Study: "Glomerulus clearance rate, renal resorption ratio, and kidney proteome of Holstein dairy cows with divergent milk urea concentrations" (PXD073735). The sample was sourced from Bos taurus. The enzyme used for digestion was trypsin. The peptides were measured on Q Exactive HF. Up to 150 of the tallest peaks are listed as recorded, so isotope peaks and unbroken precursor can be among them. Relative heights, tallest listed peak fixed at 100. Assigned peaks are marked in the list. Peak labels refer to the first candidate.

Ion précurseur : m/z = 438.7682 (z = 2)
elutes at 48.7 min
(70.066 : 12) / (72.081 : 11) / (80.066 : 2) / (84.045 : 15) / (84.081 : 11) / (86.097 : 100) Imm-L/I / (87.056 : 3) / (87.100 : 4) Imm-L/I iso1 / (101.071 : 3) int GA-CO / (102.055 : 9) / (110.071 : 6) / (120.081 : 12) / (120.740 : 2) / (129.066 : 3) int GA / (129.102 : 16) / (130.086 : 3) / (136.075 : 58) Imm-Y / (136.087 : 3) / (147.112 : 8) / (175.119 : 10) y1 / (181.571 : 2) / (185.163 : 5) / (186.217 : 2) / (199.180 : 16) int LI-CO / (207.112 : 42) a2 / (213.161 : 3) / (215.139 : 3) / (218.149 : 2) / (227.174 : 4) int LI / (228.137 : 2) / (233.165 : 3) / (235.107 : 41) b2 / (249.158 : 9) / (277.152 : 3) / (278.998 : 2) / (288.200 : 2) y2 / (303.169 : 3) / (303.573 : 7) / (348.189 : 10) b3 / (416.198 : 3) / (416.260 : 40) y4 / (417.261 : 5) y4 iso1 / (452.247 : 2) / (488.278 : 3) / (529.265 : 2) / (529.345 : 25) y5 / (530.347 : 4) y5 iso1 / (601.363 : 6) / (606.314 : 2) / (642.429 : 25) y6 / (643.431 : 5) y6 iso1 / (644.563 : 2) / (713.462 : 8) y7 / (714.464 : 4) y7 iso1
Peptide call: YALIGALR - 0.99
Mods: none | Molecular formula: C41H69N11O10 | Calculated monoisotopic mass: 875.5229 Da | Share of listed intensity explained: 69% | Cleavages seen: 6 of 7 | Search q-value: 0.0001 | Neutral mass: 875.522 Da